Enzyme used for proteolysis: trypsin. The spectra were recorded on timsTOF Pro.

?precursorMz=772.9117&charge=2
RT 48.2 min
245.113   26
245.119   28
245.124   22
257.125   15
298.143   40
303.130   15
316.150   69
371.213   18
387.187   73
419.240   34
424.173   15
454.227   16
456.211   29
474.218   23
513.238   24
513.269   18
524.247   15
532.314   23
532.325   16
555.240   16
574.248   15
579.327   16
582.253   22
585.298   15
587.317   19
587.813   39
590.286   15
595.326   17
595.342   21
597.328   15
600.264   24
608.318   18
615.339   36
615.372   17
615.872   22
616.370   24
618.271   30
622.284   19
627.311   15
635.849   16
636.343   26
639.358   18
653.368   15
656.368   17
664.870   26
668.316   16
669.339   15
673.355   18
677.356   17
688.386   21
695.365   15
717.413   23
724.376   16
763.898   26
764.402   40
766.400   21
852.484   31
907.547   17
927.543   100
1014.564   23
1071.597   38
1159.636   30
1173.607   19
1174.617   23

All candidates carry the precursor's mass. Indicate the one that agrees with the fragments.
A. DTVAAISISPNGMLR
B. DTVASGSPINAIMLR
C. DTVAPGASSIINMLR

B
Ion types: b and y; matched: 5 for A, 11 for B and 5 for C.

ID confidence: confident, 99%
Annotation: b3-H2O (298.143); int ASGS (303.130); b3 (316.150); b4 (387.187); y3 (419.240); b5-H2O (456.211); b5 (474.218); y4 (532.325); b7-H2O (600.264); y12++ (615.339); b7 (618.271); y13++ (664.870); y6 (717.413); p-H2O++ (763.898); p-H2O++ iso1 (764.402); y8 (927.543); y10 (1071.597)